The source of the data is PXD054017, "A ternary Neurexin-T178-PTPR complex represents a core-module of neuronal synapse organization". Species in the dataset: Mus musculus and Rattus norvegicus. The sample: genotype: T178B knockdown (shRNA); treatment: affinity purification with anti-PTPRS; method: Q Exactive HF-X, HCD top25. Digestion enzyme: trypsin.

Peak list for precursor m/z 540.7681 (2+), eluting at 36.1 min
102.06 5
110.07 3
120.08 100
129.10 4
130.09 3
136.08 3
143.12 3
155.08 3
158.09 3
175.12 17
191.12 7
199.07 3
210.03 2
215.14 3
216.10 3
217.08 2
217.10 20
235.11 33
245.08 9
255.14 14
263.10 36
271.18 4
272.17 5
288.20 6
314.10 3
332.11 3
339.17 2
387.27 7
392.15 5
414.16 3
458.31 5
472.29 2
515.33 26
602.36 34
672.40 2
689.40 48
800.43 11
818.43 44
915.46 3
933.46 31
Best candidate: FDESSGAVLR
Confidence: 0.99
Share of listed intensity explained: 84%; Bonds covered: 9 of 9
Interpreted peaks: {"Imm-E": 102.06, "Imm-F": 120.08, "y1-NH3": 158.09, "y1": 175.12, "internal SGA": 216.10, "a2": 235.11, "internal DE": 245.08, "b2": 263.10, "y2-NH3": 271.18, "y2": 288.20, "internal DES-H2O": 314.10, "internal DES": 332.11, "y3": 387.27, "b3": 392.15, "y4": 458.31, "y5": 515.33, "y6": 602.36, "y7": 689.40, "y8-H2O": 800.43, "y8": 818.43, "y9-H2O": 915.46, "y9": 933.46}